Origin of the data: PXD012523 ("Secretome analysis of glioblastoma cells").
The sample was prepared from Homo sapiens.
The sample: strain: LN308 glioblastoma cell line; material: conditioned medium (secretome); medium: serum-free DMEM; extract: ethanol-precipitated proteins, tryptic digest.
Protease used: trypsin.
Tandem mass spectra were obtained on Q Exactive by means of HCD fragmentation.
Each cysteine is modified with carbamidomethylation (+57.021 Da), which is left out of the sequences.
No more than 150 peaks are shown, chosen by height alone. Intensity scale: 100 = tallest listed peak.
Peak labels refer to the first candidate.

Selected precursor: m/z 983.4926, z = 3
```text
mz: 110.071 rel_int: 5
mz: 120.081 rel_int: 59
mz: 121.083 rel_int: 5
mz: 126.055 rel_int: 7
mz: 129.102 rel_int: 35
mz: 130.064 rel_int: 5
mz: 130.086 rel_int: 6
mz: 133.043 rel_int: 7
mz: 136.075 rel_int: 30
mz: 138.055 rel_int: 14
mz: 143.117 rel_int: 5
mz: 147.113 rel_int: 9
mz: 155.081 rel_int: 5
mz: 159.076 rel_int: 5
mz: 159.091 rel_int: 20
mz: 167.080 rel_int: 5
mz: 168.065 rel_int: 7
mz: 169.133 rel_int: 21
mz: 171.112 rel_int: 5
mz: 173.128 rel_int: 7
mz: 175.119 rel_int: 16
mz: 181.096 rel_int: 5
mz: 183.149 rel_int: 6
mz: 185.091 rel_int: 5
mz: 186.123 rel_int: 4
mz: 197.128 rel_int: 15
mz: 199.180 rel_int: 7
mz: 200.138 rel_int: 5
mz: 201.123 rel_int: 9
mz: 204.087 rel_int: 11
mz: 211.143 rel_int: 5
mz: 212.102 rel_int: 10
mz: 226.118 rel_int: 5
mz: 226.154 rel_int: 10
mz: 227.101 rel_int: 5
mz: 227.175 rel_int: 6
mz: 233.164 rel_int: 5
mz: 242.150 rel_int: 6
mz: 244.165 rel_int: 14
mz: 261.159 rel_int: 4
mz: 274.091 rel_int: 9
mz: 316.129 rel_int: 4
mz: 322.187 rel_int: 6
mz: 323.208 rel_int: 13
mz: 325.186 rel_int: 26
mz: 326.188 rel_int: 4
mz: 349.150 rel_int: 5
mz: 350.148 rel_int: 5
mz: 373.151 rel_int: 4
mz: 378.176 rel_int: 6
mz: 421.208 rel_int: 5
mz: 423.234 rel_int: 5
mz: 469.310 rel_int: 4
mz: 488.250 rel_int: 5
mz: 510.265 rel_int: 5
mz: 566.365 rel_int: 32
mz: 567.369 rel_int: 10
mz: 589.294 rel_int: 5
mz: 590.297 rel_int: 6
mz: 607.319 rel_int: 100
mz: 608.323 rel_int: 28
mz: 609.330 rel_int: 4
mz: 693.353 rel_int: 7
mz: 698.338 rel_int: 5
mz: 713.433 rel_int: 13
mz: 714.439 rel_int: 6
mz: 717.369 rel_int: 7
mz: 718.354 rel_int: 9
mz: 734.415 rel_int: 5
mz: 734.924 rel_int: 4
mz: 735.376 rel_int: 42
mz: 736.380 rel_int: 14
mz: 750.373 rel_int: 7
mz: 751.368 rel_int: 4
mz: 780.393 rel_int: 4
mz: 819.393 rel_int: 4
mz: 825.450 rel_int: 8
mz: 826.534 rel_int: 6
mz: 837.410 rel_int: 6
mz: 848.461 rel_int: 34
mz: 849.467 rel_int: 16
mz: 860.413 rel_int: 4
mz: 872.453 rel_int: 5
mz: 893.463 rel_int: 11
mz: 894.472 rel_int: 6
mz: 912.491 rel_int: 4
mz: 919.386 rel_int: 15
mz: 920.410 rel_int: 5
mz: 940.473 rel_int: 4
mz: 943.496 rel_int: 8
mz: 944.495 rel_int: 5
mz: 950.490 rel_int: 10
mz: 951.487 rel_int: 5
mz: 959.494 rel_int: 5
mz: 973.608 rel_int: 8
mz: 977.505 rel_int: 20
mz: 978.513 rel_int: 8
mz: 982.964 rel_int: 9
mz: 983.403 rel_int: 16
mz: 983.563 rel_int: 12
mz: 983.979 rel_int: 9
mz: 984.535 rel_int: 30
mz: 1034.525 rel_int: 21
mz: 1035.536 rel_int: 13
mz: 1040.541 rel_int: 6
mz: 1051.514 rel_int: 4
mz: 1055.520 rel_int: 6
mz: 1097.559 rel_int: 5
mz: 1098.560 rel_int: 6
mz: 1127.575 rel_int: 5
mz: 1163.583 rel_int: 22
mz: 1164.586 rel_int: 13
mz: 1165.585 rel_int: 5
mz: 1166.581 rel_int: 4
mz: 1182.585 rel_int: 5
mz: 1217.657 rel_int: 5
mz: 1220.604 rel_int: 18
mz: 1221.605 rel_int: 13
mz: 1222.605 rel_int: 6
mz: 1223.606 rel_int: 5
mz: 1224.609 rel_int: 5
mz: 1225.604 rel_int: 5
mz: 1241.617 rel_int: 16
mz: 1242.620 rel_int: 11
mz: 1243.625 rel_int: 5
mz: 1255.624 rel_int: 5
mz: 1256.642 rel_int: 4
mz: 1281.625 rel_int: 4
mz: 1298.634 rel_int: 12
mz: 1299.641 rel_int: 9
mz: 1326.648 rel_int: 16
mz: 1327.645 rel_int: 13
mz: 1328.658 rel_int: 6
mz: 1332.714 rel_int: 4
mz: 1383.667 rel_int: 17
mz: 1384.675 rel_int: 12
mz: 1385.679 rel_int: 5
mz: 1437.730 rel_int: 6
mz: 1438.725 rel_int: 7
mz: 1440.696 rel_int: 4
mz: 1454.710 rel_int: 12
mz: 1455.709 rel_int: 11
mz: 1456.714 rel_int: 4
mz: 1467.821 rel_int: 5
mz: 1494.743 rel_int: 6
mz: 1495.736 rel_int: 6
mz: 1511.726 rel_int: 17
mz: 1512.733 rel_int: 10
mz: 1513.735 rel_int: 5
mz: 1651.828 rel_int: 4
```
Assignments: none
ID: unidentified
Neutral mass: 2947.456 Da